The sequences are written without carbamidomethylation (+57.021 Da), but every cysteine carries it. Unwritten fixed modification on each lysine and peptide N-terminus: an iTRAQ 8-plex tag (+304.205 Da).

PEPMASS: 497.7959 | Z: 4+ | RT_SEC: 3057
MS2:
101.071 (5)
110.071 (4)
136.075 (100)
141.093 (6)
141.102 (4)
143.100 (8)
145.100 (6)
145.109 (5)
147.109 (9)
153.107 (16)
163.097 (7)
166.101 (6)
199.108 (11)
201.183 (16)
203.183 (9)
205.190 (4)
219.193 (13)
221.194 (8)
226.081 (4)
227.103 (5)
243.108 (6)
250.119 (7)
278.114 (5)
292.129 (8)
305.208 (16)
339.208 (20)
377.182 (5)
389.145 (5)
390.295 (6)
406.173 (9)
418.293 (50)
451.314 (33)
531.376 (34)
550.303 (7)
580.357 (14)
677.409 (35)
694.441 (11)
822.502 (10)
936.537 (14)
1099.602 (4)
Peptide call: ILYQNYVIPEK [0.99]
Chemical formula: C80[13C]14H150N20[15N]2O24; Theoretical neutral mass: 1987.1604 Da; Explained intensity: 70%; Bond coverage: 9 of 10; Measured neutral mass: 1987.154 Da
Fragment annotation: immonium Q = 101.071, immonium Y = 136.075, PE-CO internal = 199.108, PE internal = 227.103, QN internal = 243.108, YQ internal = 292.129, whole tag = 305.208, y(3)++ = 339.208, a(1)+ = 390.295, b(1)+ = 418.293, y(1)+ = 451.314, b(2)+ = 531.376, y(2)+ = 580.357, y(3)+ = 677.409, b(3)+ = 694.441, b(4)+ = 822.502, b(5)+ = 936.537, b(6)+ = 1099.602

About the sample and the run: Species: Prorocentrum donghaiense. Recorded for this sample: material: cells; medium: K medium in filtered seawater (30 psu); itraq mix: 19, 22, 25 and 28 °C, two biological replicates each. Proteins were subjected to digestion with trypsin. Fragmentation was carried out by HCD, with Q Exactive as the instrument.